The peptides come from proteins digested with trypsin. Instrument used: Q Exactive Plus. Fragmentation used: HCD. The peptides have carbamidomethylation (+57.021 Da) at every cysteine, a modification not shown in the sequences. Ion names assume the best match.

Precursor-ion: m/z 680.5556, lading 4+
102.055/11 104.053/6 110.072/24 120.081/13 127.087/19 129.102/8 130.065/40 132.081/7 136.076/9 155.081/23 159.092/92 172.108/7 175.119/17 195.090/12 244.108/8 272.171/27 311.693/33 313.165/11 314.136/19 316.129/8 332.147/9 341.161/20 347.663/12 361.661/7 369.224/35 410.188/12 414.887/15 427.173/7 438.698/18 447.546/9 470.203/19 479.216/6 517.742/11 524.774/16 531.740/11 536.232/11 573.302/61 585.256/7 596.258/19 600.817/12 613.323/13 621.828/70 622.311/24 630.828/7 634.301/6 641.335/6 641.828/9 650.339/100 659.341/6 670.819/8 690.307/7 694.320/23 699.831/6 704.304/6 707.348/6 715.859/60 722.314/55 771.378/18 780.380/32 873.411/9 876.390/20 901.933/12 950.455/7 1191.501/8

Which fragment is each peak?
175.119 → y1
272.171 → y2
369.224 → y3
311.693 → y5++
670.819 → y11++
447.546 → y11+++
195.090 → b2
332.147 → b3
479.216 → b4
536.232 → b5
722.314 → b6
361.661 → b6++
410.188 → b7++
876.390 → b8
438.698 → b8++
531.740 → b9++
1191.501 → b10
596.258 → b10++
524.774 → y9-H3PO4++
573.302 → y10-H3PO4++
621.828 → y11-H3PO4++
650.339 → y12-H3PO4++
715.859 → y13-H3PO4++
780.380 → y14-H3PO4++
873.411 → y15-H3PO4++
901.933 → y16-H3PO4++
950.455 → y17-H3PO4++
314.136 → b3-H2O
704.304 → b6-H2O
694.320 → a6
127.087 → internal-PG-CO
155.081 → internal-PG
244.108 → internal-GW
316.129 → internal-WE
341.161 → internal-GWP
470.203 → internal-PGWE
102.055 → immonium E
104.053 → immonium M
110.072 → immonium H
120.081 → immonium F
159.092 → immonium W

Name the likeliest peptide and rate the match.
HGHFGWPGWEMGPPGNWS(ph)PRPPR - 0.99

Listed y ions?
y1, y2, y3, y5 and y11.

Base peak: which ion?
m/z 650.339 = y12-H3PO4++; the last 12 residues (GPPGNWSPRPPR), charge 2+ after loss of phosphoric acid.

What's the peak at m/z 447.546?
The ion at m/z 447.546 is y11+++, corresponding to the last 11 residues (PPGNWSPRPPR), charge 3+.

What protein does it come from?
Sequestosome-1 (SQSTM1, Q13501), residues 190 to 212.